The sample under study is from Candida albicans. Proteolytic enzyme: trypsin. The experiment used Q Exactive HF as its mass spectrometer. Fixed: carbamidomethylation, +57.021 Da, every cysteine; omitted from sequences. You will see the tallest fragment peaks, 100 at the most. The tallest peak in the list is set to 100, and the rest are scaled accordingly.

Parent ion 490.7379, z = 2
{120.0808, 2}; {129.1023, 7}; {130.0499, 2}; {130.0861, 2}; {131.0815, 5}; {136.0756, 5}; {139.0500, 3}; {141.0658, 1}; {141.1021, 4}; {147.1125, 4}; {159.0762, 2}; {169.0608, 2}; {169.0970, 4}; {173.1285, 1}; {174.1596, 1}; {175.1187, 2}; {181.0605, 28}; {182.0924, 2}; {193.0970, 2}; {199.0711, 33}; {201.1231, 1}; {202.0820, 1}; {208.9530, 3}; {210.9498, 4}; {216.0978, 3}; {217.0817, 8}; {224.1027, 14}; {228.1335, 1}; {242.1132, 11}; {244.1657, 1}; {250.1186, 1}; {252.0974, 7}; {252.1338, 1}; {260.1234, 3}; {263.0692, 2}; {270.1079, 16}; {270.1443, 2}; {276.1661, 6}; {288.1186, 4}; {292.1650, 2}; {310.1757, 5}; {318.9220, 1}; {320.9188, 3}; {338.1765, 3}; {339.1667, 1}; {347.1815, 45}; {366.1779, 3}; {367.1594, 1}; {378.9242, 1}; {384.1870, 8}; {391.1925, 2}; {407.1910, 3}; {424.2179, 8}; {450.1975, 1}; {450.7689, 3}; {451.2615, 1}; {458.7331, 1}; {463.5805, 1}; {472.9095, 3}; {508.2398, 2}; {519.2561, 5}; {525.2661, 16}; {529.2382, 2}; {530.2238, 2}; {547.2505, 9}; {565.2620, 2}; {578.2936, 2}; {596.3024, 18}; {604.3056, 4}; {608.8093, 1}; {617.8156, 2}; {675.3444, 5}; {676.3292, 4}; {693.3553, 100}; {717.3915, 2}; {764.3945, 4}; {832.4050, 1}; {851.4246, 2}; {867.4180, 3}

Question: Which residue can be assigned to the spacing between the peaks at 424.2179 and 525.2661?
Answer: The residue mass of threonine (T) is 101.0477, which matches the gap of 101.0482.

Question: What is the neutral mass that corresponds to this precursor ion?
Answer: Multiplying (m/z − 1.00728) by 2 gives a neutral mass of 979.461 Da.

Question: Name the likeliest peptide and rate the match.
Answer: [+42.0106]-SSAPATNYK
ID confidence: confident, 99%

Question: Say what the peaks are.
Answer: y6 (693.3553), y6++ (347.1815), b2-H2O (199.0711), y5 (596.3024), b3-H2O (270.1079), y4 (525.2661), int PATNY (547.2505), b2 (217.0817), y3 (424.2179), int PATN (384.1870), y1-H2O (129.1023), y2 (310.1757), imm(Y) (136.0756), y6-H2O (675.3444), int SA-CO (131.0815), int AP (169.0970), y7 (764.3945), y1 (147.1125), y6-NH3 (676.3292), b3 (288.1186), int AP-CO (141.1021), y6-H2O++ (338.1765), y3-NH3 (407.1910), int TN (216.0978), a3 (260.1234), y8 (851.4246), int PAT (270.1443), y5-H2O (578.2936), y1-NH3 (130.0861), int SA (159.0762), b1 (130.0499), y4-NH3 (508.2398), y2-H2O (292.1650), int PAT-H2O (252.1338), int ATNY (450.1975), b4-H2O (367.1594), int SA-H2O (141.0658)

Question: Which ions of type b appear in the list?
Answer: b1, b2 and b3.